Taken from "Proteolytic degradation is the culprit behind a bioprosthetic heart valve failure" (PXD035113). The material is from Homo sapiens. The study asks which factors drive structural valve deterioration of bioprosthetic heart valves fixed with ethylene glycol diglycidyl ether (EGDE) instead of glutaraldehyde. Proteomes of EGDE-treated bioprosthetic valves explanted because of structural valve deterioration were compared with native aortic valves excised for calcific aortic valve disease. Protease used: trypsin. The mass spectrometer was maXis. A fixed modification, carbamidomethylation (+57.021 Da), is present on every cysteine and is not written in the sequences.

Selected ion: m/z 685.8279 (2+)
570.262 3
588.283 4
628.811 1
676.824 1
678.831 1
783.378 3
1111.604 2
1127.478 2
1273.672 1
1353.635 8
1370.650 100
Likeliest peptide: NPSRN[+0.9840]NVPCSPK
Estimated confidence: likely
Observed mass: 1369.641 Da
Explained peaks: {"570.262": "b5", "588.283": "y5", "628.811": "y11^2+", "676.824": "precursor-H2O^2+", "783.378": "b7", "1127.478": "b10", "1370.650": "precursor"}